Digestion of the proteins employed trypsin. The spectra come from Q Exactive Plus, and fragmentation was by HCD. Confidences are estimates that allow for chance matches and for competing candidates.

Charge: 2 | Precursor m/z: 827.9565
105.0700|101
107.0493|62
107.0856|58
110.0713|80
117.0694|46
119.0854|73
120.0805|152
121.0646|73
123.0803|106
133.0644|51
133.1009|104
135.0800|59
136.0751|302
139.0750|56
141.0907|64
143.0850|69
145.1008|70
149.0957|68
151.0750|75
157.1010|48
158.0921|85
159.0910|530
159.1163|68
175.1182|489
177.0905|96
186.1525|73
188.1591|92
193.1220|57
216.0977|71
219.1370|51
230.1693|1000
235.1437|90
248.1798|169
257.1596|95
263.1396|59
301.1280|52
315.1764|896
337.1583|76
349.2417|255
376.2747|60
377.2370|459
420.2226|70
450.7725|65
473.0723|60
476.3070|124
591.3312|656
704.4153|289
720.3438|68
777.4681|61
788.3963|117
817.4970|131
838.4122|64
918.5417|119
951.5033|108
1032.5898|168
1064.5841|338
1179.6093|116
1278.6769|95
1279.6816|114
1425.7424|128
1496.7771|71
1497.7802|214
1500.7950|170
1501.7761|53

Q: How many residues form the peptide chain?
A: It contains 11 residues.

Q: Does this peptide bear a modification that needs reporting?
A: Yes. Modification(s): a TMT 6/10/11-plex tag on the N-terminus.

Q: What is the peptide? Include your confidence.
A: (tmt)-FVDILTNWYVR
Reliability: 0.99

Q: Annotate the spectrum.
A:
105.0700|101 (unknown)
107.0493|62 (unknown)
107.0856|58 (unknown)
110.0713|80 (unknown)
117.0694|46 (unknown)
119.0854|73 (unknown)
120.0805|152 (imm F)
121.0646|73 (unknown)
123.0803|106 (unknown)
133.0644|51 (unknown)
133.1009|104 (unknown)
135.0800|59 (unknown)
136.0751|302 (imm Y)
139.0750|56 (unknown)
141.0907|64 (unknown)
143.0850|69 (unknown)
145.1008|70 (unknown)
149.0957|68 (unknown)
151.0750|75 (unknown)
157.1010|48 (unknown)
158.0921|85 (y_1-NH3)
159.0910|530 (imm W)
159.1163|68 (unknown)
175.1182|489 (y_1)
177.0905|96 (unknown)
186.1525|73 (unknown)
188.1591|92 (unknown)
193.1220|57 (unknown)
216.0977|71 (int(TN))
219.1370|51 (unknown)
230.1693|1000 (intact tag)
235.1437|90 (int(YV-CO))
248.1798|169 (unknown)
257.1596|95 (y_2-NH3)
263.1396|59 (int(YV))
301.1280|52 (int(NW))
315.1764|896 (unknown)
337.1583|76 (unknown)
349.2417|255 (a_1)
376.2747|60 (unknown)
377.2370|459 (b_1)
420.2226|70 (y_3-NH3)
450.7725|65 (unknown)
473.0723|60 (unknown)
476.3070|124 (b_2)
591.3312|656 (b_3)
704.4153|289 (b_4)
720.3438|68 (y_5-NH3)
777.4681|61 (unknown)
788.3963|117 (unknown)
817.4970|131 (b_5)
838.4122|64 (y_6)
918.5417|119 (b_6)
951.5033|108 (y_7)
1032.5898|168 (b_7)
1064.5841|338 (y_8)
1179.6093|116 (y_9)
1278.6769|95 (y_10)
1279.6816|114 (y_10 13C)
1425.7424|128 (unknown)
1496.7771|71 (unknown)
1497.7802|214 (unknown)
1500.7950|170 (unknown)
1501.7761|53 (unknown)

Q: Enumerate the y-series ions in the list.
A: y1, y6, y7, y8, y9 and y10.